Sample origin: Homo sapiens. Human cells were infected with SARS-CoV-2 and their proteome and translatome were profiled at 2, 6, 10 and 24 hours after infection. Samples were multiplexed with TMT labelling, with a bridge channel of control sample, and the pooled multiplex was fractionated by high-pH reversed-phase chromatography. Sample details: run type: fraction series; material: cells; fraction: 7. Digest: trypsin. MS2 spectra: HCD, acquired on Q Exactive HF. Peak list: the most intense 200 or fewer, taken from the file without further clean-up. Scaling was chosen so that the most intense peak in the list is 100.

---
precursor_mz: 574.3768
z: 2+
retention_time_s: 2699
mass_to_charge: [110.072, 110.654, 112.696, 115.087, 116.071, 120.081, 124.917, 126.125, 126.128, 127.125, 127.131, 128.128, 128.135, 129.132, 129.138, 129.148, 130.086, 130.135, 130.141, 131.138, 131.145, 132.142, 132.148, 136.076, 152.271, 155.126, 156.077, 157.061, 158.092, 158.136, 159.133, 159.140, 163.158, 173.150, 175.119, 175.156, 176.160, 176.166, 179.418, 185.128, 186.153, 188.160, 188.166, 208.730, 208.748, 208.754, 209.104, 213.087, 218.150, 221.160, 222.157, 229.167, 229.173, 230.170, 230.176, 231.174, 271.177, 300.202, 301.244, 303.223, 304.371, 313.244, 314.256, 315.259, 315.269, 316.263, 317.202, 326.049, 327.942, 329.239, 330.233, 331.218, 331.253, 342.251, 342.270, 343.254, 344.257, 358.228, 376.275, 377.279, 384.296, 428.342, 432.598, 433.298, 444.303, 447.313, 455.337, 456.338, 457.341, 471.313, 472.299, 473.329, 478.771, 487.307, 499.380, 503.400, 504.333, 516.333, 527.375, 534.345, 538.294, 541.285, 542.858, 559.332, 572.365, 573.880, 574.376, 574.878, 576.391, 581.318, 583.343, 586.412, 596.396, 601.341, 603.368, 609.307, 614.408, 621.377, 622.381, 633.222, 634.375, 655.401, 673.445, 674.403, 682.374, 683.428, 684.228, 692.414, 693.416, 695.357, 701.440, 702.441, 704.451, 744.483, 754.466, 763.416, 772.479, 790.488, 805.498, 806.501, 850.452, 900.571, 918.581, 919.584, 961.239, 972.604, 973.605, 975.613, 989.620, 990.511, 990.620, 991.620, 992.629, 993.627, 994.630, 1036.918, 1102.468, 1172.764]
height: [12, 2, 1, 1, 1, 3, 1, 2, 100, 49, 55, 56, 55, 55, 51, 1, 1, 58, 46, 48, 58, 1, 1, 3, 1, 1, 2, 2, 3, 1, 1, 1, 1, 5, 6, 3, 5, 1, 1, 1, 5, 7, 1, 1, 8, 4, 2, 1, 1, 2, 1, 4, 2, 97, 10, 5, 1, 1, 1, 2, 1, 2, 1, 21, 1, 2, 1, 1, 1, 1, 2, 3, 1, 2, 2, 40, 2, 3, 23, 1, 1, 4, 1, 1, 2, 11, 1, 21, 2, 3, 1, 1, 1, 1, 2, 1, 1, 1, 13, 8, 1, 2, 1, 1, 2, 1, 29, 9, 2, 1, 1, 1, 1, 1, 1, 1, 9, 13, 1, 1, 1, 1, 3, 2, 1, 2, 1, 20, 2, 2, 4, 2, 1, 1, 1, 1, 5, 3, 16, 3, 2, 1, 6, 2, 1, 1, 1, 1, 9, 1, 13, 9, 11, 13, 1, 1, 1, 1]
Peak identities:
- 126.125: reporter
- 126.128: reporter
- 127.125: reporter
- 127.131: reporter
- 128.128: reporter
- 128.135: reporter
- 129.132: reporter
- 129.138: reporter
- 130.135: reporter
- 130.141: reporter
- 131.138: reporter
- 131.145: reporter
- 132.142: reporter iso1
- 132.148: reporter iso1
- 185.128: LA internal
- 230.170: cleaved tag
- 231.174: cleaved tag iso1
- 315.259: a1
- 316.263: a1 iso1
- 343.254: b1
- 344.257: b1 iso1
- 376.275: y1
- 377.279: y1 iso1
- 428.342: a2
- 447.313: y2
- 456.338: b2
- 457.341: b2 iso1
- 499.380: a3
- 516.333: y3-H2O
- 527.375: b3
- 534.345: y3
- 574.376: precursor++
- 574.878: precursor++ iso1
- 586.412: a4
- 596.396: b4-H2O
- 603.368: y4-H2O
- 614.408: b4
- 621.377: y4
- 622.381: y4 iso1
- 673.445: a5
- 674.403: y5-H2O
- 683.428: b5-H2O
- 692.414: y5
- 693.416: y5 iso1
- 701.440: b5
- 702.441: b5 iso1
- 744.483: a6
- 754.466: b6-H2O
- 772.479: b6
- 805.498: y6
- 806.501: y6 iso1
Peptide matches: {"[TMT6plex]-LLASSAK[TMT6plex]": "firm, 99%"}
Formula: C46[13C]8H96N10[15N]2O14
Calculated mass: 1146.7378 Da
Precursor error: +1.1 ppm
Explained intensity: 80%
Bond coverage: 6 of 6
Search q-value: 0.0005
Species: Homo sapiens
Observed mass: 1146.739 Da
Residues whose order the peaks leave open: none